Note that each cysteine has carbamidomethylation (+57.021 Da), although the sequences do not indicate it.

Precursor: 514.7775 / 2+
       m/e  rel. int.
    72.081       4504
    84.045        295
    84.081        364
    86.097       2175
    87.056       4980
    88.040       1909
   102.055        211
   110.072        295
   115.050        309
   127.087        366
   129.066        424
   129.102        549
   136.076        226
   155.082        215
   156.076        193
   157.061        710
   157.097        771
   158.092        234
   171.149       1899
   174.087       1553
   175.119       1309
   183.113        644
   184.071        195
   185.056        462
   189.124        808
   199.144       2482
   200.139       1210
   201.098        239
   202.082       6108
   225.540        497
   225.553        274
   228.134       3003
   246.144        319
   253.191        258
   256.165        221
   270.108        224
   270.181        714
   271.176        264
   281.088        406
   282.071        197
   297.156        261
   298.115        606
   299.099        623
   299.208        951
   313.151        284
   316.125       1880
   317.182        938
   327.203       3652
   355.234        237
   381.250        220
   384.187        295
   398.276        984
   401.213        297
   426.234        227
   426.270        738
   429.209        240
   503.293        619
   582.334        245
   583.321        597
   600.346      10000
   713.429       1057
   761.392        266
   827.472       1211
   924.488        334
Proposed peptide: NSNIPTNLR (confidence 99%)
Mods: none | Explained intensity: 57% | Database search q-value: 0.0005 | Source protein: Fibrinogen beta chain (FGB, P02675) | Position in protein: 188-196 | Peptide ends: one end was not made by the enzyme | Residues the ladder does not order: N1-S2, T6-L8
Fragment assignments: y1 at 175.12, y4 at 503.29, y5 at 600.35, y6 at 713.43, y7 at 827.47, b2 at 202.08, b3 at 316.13, b4 at 429.21, y1-NH3 at 158.09, y2-NH3 at 271.18, y5-H2O at 582.33, y5-NH3 at 583.32, b2-H2O at 184.07, b2-NH3 at 185.06, b3-H2O at 298.12, b3-NH3 at 299.10, a1 at 87.06, a2 at 174.09, a4 at 401.21, int(NI-CO) at 200.14, int(NI) at 228.13, int(PTN) at 313.15, int(NIPT) at 426.23, immonium L/I at 86.10

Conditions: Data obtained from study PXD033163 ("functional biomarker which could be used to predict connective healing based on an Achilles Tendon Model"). Derived from Homo sapiens. Tendon biopsies from patients with acute Achilles tendon rupture taken during surgical repair were profiled by label-free proteomics to find proteins prognostic of good versus poor 1-year patient-reported and functional outcome. The candidate eEF2 was then studied by gene silencing in fibroblasts. Sample details: material: Achilles tendon biopsy; clinical group: acute Achilles tendon rupture; method: C18 nanoLC, Q Exactive HF, data-dependent HCD. For digestion, trypsin was used. Fragmentation by HCD.